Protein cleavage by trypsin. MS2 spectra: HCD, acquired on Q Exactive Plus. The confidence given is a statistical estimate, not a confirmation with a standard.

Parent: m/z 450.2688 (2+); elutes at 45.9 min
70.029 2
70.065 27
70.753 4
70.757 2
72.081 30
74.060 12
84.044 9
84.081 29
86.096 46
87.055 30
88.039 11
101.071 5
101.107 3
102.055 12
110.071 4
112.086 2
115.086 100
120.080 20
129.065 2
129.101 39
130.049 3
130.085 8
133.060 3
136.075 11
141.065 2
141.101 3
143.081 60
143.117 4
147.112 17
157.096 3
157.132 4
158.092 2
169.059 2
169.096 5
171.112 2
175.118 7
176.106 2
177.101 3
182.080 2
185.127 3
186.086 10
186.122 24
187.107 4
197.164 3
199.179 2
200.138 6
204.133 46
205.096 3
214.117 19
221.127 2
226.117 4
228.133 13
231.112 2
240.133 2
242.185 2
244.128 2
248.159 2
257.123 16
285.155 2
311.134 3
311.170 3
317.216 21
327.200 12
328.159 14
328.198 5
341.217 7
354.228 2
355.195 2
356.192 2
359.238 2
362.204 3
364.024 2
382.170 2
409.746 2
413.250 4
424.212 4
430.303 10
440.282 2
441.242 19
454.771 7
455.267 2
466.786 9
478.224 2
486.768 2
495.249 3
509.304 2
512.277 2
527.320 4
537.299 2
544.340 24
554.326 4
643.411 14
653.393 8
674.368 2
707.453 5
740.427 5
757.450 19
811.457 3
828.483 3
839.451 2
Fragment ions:
147.112	y1
204.133	y2
317.216	y3
430.303	y4
544.340	y5
643.411	y6
757.450	y7
828.483	y8
143.081	b2
257.123	b3
356.192	b4
129.101	y1-H2O
130.085	y1-NH3
186.122	y2-H2O
187.107	y2-NH3
527.320	y5-NH3
740.427	y7-NH3
811.457	y8-NH3
115.086	a2
328.198	a4
143.117	IG-CO internal
158.092	AN-CO internal
171.112	IG internal
186.086	AN internal
200.138	NL-CO internal
214.117	NV internal
228.133	NL internal
285.155	ANV internal
327.200	VNL internal
328.159	NVN internal
341.217	NLI internal
440.282	VNLI internal
441.242	NVNL internal
72.081	immonium V
84.081	immonium K-NH3
86.096	immonium L/I
87.055	immonium N
101.107	immonium K
Peptide call: AANVNLIGK
Reliability: almost certain, 99%
Modifications: none
Calculated mass: 898.5236 Da
Matched intensity: 72%
Backbone bonds with an ion: 8 of 8
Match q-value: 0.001